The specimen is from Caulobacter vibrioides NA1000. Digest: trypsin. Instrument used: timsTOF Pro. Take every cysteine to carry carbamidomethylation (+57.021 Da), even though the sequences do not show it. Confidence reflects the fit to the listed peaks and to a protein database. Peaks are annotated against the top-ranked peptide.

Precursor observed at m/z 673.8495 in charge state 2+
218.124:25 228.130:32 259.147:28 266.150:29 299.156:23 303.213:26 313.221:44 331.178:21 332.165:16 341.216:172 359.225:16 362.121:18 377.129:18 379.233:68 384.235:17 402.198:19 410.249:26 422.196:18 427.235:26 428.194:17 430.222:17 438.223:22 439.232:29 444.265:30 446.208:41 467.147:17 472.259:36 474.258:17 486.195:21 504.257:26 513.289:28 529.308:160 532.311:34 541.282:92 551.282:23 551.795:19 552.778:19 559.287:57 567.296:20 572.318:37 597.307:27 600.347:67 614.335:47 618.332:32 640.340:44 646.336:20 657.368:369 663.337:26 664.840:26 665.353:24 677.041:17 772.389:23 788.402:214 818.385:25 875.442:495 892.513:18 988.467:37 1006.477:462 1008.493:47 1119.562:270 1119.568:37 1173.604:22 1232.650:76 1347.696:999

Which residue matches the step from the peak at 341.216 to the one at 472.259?
That is a gap of 131.043, so it matches methionine (M) (residue mass 131.040).

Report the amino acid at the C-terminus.
Arginine, written R.

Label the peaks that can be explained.
228.130: b3
303.213: y2
313.221: a4
332.165: LMS internal
341.216: b4
438.223: y8^2+
444.265: a5
472.259: b5
529.308: y4
541.282: b6-H2O
551.282: y10-H2O^2+
559.287: b6
600.347: y5
640.340: y6-NH3
657.368: y6
664.840: precursor-H2O^2+
788.402: y7
818.385: b9
875.442: y8
988.467: y9-H2O
1006.477: y9
1119.562: y10
1232.650: y11

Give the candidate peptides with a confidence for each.
GGILMSMGAPEKR
Match confidence: 99%